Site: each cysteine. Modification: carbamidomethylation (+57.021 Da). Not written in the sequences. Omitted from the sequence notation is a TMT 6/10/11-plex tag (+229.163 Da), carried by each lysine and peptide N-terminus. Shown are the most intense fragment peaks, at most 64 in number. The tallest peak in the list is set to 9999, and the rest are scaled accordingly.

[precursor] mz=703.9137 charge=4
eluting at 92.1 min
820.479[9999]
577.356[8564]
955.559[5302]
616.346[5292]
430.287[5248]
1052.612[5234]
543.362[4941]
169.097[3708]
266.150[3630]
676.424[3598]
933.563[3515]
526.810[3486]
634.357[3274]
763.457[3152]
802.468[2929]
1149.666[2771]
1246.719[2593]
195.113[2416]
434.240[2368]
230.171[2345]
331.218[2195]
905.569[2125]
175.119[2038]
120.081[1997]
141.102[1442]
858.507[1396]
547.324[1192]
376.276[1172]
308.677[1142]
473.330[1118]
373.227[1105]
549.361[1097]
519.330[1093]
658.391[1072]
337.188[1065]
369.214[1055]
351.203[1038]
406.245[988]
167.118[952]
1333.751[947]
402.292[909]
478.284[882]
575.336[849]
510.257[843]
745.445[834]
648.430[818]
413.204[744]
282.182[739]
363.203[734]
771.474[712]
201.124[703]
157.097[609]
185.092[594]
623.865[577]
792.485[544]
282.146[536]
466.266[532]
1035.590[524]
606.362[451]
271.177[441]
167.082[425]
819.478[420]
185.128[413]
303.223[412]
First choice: TVFVSGLPPAPALSPPPPSLDLAALR
ID confidence: 99%
Close rivals: none close
Mods: only the fixed ones
Error: +5.5 ppm
Intensity explained: 86%
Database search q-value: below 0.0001
Source protein: Large ribosomal subunit protein mL65 (Mrps30, Q9D0G0)
Residues the ladder does not order: P8-L13, L22-L25
Peak assignments:
820.479 → b6
577.356 → b3
955.559 → y9
430.287 → b2
1052.612 → y10
543.362 → y5
169.097 → internal PA
266.150 → internal PPA
676.424 → b4
933.563 → b7
526.810 → y10^2
763.457 → b5
802.468 → b6-18
1149.666 → y11
1246.719 → y12
195.113 → internal PP
434.240 → internal PPAPA
230.171 → tag ion
331.218 → b1
905.569 → a7
175.119 → y1
120.081 → imm F
141.102 → internal PA-28
858.507 → y8
547.324 → internal PPAPAL
549.361 → a3
658.391 → y6
337.188 → internal PAPA
369.214 → internal PALS
167.118 → internal PP-28
1333.751 → y13
402.292 → a2
478.284 → y9^2
575.336 → y11^2
510.257 → internal PPSLD
745.445 → b5-18
648.430 → a4
413.204 → internal PSLD
282.182 → internal PAL
363.203 → internal PPAP
771.474 → y7
201.124 → internal LS
157.097 → internal SP-28
185.092 → internal SP
623.865 → y12^2
792.485 → a6
282.146 → internal SPP
466.266 → internal PALSP
1035.590 → y10-17
271.177 → y2-17
167.082 → internal SP-18
185.128 → internal AL
303.223 → a1

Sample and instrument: Organism(s): Mus musculus. Sample details: material: skeletal muscle. Digestion: trypsin. Measured on Q Exactive HF.